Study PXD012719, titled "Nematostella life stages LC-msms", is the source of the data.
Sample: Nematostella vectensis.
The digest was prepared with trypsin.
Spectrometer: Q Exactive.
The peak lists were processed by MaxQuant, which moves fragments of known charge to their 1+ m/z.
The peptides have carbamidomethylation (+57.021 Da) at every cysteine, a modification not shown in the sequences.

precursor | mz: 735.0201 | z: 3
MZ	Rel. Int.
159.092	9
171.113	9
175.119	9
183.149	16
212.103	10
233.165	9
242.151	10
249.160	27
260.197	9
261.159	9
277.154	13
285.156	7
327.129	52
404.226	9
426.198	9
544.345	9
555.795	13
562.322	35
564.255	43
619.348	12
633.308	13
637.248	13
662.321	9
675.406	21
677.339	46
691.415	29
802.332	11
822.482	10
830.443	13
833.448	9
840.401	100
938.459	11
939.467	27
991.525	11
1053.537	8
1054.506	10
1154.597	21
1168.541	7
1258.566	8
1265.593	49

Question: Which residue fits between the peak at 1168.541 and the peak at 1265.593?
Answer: Between the peaks lies a gap of 97.052, matching proline (P), for which the residue mass is 97.053.

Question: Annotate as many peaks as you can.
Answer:
175.119	y1
212.103	internal PN
249.160	a2
277.154	b2
327.129	internal PND
404.226	y3
426.198	internal VPND
564.255	y4
677.339	y5
840.401	y6
938.459	b8
939.467	y7
1054.506	y8
1168.541	y9
1265.593	y10

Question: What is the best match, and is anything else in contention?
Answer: YIAFETNVPNDVYICTQR
Assignment confidence: near certain, 99%

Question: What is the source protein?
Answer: leucine--tRNA ligase (NEMVEDRAFT_v1g107058, A7S766), residues 185 to 202.

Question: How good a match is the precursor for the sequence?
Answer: The mass error is -1.4 ppm, as the calculated m/z is 735.0211.